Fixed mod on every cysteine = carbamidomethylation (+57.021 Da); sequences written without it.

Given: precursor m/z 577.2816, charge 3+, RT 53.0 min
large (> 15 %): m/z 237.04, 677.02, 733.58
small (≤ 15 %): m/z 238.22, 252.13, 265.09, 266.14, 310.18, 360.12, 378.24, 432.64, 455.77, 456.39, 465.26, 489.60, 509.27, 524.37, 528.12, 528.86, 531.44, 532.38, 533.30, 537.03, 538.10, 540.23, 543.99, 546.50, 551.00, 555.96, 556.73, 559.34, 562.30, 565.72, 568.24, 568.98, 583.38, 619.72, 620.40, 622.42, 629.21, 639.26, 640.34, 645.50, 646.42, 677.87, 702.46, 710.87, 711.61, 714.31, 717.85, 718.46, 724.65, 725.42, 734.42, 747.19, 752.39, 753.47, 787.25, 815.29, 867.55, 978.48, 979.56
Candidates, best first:
  TYINKDQDIVDDYK, probability 99%
Modifications: none; Calculated monoisotopic mass: 1728.8206 Da; Mass error: +1.3 ppm; Bonds covered: 8 of 13; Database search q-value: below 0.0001; Protein's organism: Staphylococcus aureus; Observed mass: 1728.823 Da
Peak annotations:
y12^2: 733.58
y11^2: 677.02
a2: 237.04
y5: 639.26
b2: 265.09
y2: 310.18
b9^2: 546.50
y4: 540.23
y5 13C: 640.34
b8: 978.48
y6: 752.39
y10^2: 619.72
y9^2: 555.96
b8 13C: 979.56
y6 13C: 753.47

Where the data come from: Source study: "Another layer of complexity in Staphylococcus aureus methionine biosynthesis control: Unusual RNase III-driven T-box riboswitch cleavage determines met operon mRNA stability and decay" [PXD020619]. The sample under study is from Staphylococcus aureus subsp. aureus str. Newman. Digest: trypsin. The peptide ions were fragmented by CID. Expect fragment mass errors of up to 0.5 m/z.